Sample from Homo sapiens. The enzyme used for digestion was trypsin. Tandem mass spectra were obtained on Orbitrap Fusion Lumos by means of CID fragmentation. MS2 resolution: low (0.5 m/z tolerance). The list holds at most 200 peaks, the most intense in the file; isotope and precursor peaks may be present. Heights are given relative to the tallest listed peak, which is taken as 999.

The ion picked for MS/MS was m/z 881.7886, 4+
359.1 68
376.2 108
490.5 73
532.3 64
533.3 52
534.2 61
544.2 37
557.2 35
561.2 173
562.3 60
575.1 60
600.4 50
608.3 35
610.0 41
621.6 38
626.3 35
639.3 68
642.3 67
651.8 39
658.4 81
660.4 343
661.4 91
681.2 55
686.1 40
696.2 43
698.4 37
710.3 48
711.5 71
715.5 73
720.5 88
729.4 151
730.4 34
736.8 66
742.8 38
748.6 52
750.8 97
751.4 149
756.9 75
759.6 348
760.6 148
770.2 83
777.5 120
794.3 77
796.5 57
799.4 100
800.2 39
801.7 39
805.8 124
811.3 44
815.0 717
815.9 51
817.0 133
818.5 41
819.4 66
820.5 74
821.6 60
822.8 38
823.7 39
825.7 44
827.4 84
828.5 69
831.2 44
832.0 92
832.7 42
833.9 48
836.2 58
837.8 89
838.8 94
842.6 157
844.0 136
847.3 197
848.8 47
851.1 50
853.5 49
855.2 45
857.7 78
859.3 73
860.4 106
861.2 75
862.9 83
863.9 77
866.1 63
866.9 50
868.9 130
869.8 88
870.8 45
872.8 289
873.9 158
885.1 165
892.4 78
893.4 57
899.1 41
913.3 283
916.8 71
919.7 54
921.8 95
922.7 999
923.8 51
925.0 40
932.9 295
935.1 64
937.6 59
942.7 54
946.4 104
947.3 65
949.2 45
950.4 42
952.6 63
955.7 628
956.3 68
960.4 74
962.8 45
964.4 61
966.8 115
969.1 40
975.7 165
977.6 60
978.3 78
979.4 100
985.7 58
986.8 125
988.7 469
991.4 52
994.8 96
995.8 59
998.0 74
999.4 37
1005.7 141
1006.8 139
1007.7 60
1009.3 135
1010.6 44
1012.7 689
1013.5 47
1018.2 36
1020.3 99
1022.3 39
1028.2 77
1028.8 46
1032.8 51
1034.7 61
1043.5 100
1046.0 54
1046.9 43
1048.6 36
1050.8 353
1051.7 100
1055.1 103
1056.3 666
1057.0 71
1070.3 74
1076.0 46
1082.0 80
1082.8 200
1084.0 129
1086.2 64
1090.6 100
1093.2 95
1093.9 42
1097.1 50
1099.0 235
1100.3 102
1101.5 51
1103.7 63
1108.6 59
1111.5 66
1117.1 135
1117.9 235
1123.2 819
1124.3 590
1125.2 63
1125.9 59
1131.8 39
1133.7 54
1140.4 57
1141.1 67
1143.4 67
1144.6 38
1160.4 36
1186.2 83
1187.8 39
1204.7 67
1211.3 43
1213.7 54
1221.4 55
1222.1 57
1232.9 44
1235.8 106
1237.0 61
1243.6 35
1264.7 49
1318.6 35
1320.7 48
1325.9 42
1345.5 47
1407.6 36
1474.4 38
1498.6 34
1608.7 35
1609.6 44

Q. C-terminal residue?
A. Lysine (K).

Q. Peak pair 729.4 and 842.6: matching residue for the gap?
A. Observed difference: 113.2. Matching residue: leucine or isoleucine (L/I). Residue mass: 113.1.

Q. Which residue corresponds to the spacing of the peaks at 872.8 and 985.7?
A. The residue matching the gap of 112.9 is leucine or isoleucine (L/I), residue mass 113.1.

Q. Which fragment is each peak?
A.
* 376.2 = y1 +K[TMT6plex]
* 561.2 = y3 +AN
* 660.4 = y4 +V
* 759.6 = y5 +V
* 872.8 = y6 +I
* 985.7 = y7 +L
* 1082.8 = y8 +P
* 1012.7 = y14^2
* 1090.6 = y15^2 +R
* 932.9 = y20^3
* 1056.3 = y23^3 +QLE
* 600.4 = b3 +[TMT6plex]-EQL
* 729.4 = b4 +E
* 842.6 = b5 +L
* 1043.5 = b15^2
* 815.0 = b16^3 +K[TMT6plex]
* 885.1 = b18^3 +PL
* 922.7 = b19^3 +I
* 988.7 = b21^3 +VV
* 1050.8 = b23^3 +AN
* 847.3 = b12-18^2 or b17^3
* 562.3 = y3 iso1
* 661.4 = y4 iso1
* 730.4 = b4 iso1
* 760.6 = y5 iso1
* 873.9 = y6 iso1
* 1084.0 = y8 iso1

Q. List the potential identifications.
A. [TMT6plex]-EQLELFQNIRPLFINK[TMT6plex]PLIVVANK[TMT6plex]
Certainty: 0.99
Runners-up: nothing close

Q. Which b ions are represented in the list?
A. b3, b4, b5, b15, b16, b18, b19, b21 and b23.